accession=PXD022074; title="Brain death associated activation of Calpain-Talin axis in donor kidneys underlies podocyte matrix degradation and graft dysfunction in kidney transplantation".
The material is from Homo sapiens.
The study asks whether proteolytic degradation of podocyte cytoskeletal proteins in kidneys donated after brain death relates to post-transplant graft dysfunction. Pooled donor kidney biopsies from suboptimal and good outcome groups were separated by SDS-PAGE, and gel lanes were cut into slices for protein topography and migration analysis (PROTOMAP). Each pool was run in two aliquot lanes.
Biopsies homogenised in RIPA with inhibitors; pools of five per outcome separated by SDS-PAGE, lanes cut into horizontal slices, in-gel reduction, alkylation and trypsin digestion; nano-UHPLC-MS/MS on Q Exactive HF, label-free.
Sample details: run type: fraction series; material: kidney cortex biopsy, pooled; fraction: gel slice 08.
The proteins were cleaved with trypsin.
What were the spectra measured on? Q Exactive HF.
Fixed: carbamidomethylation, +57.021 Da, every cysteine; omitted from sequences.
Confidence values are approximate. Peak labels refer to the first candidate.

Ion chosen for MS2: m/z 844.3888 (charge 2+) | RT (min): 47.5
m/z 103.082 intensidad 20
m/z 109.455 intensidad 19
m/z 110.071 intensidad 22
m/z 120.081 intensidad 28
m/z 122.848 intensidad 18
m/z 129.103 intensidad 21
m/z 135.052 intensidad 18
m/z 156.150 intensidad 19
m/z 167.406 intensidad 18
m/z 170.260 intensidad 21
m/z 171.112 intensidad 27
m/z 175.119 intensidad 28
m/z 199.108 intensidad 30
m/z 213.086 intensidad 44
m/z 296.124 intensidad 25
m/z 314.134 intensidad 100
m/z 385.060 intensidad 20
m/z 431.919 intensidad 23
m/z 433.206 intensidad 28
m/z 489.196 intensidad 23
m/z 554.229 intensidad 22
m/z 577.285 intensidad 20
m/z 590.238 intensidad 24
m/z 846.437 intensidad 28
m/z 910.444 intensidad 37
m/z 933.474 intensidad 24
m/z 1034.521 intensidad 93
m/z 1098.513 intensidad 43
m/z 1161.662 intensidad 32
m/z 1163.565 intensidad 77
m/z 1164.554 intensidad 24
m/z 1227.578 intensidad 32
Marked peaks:
175.119 y1
577.285 y5
910.444 y8
1098.513 y10
1227.578 y11
199.108 b2
314.134 b3
590.238 b5
1034.521 y10-64
1163.565 y11-64
296.124 b3-18
171.112 a2
489.196 internal-PDFE
120.081 imm F
Peptide candidates:
1) TPDFESTGLYSAM[+15.9949]PR (0.99)
Mods: oxidation on M13
Chemical formula: C73H110N18O26S
Calculated mass: 1686.7559 Da
Share of listed intensity explained: 58%
Bonds covered: 7 of 14
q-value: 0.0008
Protein match: Glycine amidinotransferase, mitochondrial (GATM, P50440)
Protein positions: 155-169
Measured neutral mass: 1686.763 Da